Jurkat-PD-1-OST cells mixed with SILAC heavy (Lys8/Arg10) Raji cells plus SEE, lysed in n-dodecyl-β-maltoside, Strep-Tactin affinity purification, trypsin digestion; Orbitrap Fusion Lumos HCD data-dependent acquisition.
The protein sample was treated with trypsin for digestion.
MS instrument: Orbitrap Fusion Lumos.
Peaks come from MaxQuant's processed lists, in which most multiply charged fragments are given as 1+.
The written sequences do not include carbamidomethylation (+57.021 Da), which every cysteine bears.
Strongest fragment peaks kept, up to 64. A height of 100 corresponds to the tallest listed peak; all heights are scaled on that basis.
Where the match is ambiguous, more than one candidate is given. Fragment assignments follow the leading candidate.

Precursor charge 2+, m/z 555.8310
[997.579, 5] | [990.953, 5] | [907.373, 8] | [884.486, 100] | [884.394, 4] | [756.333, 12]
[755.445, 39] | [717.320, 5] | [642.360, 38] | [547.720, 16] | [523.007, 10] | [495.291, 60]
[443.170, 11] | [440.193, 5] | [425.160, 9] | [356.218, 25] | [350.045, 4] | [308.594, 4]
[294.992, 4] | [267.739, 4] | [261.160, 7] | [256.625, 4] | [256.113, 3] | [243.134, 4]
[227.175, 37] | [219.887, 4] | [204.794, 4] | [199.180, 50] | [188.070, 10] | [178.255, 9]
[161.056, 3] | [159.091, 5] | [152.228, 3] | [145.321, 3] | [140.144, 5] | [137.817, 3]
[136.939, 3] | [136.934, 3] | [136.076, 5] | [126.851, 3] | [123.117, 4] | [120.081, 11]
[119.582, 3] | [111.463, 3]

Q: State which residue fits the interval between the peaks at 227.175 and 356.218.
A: The residue mass of glutamate (E) is 129.043, which matches the gap of 129.043.

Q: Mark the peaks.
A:
884.486	y7
495.291	y4
199.180	a2
755.445	y6
642.360	y5
227.175	b2
356.218	b3
120.081	imm(F)
261.160	int(LF)
997.579	y8
243.134	int(LE)

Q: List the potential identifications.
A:
- LLELFPVNR(+10.01) [0.99]

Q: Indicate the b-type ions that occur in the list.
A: b2 and b3.